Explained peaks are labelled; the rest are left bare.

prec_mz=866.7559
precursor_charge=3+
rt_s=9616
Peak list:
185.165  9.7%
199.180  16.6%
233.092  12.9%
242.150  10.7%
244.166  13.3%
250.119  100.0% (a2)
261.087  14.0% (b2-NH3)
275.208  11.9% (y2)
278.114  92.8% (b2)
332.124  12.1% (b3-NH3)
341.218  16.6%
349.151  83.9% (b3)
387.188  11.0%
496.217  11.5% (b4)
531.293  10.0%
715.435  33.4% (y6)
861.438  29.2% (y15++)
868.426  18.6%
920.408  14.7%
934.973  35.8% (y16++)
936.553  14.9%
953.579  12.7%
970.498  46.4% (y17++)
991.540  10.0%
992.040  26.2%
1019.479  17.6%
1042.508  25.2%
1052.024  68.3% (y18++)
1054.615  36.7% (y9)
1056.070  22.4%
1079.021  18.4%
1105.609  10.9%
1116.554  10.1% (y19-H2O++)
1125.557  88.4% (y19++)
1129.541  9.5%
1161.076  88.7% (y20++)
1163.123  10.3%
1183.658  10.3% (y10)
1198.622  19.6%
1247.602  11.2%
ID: NYAFYAFGTDHQEPELPTIEKK
Estimated probability: 90%
Modified residues: none; Calculated monoisotopic mass: 2597.2438 Da; Backbone bonds with an ion: 10 of 21; Source protein: TEP1-F (Tep4, M9PDR0); Position in protein: 424-445; Neutral mass: 2597.246 Da; Order taken from the database: N1-Y2, G8-Q12, P14-L16, P17-E20

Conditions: The sample is from Drosophila melanogaster. For digestion, trypsin was used. MS2 spectra: HCD, acquired on Q Exactive Plus.